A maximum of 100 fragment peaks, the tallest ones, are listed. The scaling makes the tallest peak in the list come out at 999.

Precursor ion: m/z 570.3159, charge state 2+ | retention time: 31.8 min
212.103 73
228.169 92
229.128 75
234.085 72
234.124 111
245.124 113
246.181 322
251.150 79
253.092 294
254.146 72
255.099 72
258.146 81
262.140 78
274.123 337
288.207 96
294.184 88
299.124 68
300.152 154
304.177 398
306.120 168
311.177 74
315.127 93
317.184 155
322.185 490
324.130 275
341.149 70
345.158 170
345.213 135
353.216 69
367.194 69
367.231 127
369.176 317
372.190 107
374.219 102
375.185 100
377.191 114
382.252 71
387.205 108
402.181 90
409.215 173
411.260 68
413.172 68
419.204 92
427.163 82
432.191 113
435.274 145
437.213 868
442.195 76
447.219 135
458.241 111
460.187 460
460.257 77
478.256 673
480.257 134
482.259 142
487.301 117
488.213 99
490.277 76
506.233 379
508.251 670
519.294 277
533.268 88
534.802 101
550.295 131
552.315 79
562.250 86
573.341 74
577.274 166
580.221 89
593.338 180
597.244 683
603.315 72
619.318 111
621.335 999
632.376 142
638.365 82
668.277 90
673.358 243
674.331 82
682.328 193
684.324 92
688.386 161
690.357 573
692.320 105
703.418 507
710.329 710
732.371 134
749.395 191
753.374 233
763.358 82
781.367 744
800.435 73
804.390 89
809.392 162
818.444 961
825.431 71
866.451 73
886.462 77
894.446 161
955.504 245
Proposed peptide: ALHDALC[Carbamidomethyl]IVK, confident
Modifications: carbamidomethylation on C7
Calculated monoisotopic mass: 1138.6169 Da
Precursor mass error: +0.3 ppm
Matched intensity: 52%
Explained peaks: 228.169 -> y2-H2O | 246.181 -> y2 | 251.150 -> internal LH | 253.092 -> internal HD | 274.123 -> internal LC[Carbamidomethyl] | 304.177 -> b3-H2O | 322.185 -> b3 | 324.130 -> internal HDA | 345.158 -> internal ALC[Carbamidomethyl] | 387.205 -> internal LC[Carbamidomethyl]I | 419.204 -> b4-H2O | 437.213 -> b4 | 458.241 -> internal ALC[Carbamidomethyl]I | 460.187 -> internal DALC[Carbamidomethyl] | 478.256 -> y8++ | 480.257 -> a5 | 508.251 -> b5 | 519.294 -> y4 | 534.802 -> y9++ | 593.338 -> a6 | 621.335 -> b6 | 632.376 -> y5 | 703.418 -> y6 | 753.374 -> a7 | 763.358 -> b7-H2O | 781.367 -> b7 | 800.435 -> y7-H2O | 818.444 -> y7 | 866.451 -> a8 | 894.446 -> b8 | 955.504 -> y8

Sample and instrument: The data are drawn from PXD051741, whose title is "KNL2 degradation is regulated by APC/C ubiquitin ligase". The biological material was derived from Arabidopsis thaliana. Sample details: extract: IgG bead affinity purification, in-gel tryptic digest. Enzyme: trypsin. Instrument | maXis.